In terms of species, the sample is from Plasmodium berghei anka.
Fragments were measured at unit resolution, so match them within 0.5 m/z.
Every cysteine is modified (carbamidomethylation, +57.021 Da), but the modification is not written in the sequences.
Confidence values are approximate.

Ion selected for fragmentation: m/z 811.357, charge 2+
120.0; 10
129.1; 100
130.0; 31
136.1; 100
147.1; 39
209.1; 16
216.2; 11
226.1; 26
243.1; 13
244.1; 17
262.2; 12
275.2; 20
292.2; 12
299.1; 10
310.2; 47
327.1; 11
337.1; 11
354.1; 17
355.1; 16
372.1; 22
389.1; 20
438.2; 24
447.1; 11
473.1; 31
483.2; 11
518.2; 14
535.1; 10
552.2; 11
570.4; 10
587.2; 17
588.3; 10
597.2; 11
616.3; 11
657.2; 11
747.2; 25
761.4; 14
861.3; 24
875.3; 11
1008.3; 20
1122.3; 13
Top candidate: KNEQNFNCNYYK (0.99)
Modified residues: only the fixed ones; Formula: C70H100N20O23S; Calculated mass: 1620.6991 Da; Measured neutral mass: 1620.699 Da; Residues the ladder does not order: K1-N2
Peak identities: {"147.1": "y1", "310.2": "y2", "473.1": "y3", "587.2": "y4", "747.2": "y5", "861.3": "y6", "1008.3": "y7", "1122.3": "y8", "243.1": "b2", "372.1": "b3", "761.4": "b6", "875.3": "b7", "438.2": "b7^2+", "518.2": "b8^2+", "129.1": "y1-H2O", "292.2": "y2-H2O", "226.1": "b2-NH3", "354.1": "b3-H2O", "483.2": "b4-NH3", "597.2": "b5-NH3", "120.0": "imm(F)", "136.1": "imm(Y)"}